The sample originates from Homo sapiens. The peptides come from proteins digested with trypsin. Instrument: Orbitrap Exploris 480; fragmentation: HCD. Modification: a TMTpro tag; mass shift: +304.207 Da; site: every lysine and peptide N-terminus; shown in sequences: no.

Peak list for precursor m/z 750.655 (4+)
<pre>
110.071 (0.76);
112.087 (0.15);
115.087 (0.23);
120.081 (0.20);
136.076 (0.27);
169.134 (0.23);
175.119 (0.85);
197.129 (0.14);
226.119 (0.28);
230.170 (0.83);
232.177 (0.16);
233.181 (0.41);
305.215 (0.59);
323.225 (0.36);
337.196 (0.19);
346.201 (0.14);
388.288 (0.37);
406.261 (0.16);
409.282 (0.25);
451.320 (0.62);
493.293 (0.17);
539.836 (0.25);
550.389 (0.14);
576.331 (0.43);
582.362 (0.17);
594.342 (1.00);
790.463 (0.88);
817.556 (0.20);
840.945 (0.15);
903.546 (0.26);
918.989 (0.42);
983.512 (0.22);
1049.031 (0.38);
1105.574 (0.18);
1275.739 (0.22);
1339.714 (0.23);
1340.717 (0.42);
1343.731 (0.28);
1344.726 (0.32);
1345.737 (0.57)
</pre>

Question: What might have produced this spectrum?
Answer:
1. TSTPVIMEGVQEETDTRDVKR 0.99

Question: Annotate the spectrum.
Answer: y1 175.119, y6^2 539.836, y11^2 840.945, y13^2 918.989, y14^2 983.512, y15^2 1049.031, y16^2 1105.574, b1 406.261, b2 493.293, b3 594.342, b5 790.463, b6 903.546, b3-H2O 576.331, imm. R-NH3 112.087, cleaved tag 305.215

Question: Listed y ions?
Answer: y1, y6, y11, y13, y14, y15 and y16.

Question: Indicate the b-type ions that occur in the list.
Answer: b1, b2, b3, b5 and b6.

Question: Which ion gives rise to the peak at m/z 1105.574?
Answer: It is y16^2 at m/z 1105.574: the last 16 residues (IMEGVQEETDTRDVKR), charge 2+.